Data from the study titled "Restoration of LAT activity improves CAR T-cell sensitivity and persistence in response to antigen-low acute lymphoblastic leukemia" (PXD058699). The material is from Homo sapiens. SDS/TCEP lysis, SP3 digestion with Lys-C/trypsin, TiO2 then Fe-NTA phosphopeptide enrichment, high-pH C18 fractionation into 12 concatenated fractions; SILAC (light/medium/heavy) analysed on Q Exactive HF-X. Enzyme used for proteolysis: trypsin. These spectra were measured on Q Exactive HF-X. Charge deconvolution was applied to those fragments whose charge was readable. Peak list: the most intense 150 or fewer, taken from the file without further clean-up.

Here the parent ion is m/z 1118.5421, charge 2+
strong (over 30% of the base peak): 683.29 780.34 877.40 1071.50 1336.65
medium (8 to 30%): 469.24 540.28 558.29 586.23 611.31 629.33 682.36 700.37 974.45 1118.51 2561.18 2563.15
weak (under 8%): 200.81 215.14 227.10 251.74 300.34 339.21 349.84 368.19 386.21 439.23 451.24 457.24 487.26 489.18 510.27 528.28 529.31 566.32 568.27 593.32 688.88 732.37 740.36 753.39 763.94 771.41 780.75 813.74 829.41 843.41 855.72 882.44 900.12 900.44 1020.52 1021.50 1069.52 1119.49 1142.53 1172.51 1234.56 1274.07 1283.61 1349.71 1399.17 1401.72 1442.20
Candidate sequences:
- TAATAAAAAAEPPAPPPPPPPEED [very strong]
Chemical formula: C99H150N24O35 | Theoretical neutral mass: 2235.0695 Da | From protein: Retinoblastoma-associated protein (RB1, P06400) | Location: 9-32 | Organism: Homo sapiens | Observed mass: 2235.070 Da
Annotated peaks:
1336.65  y13
877.40  y8
683.29  y6
1071.50  y10
780.34  y7
586.23  y5
974.45  y9
682.36  b9-H2O
629.33  b8
700.37  b9
611.31  b8-H2O
540.28  b7-H2O
469.24  b6-H2O
558.29  b7
771.41  b10
900.44  b11
753.39  b10-H2O
487.26  b6
1142.53  y11
489.18  y4
882.44  b11-H2O
227.10  internal EP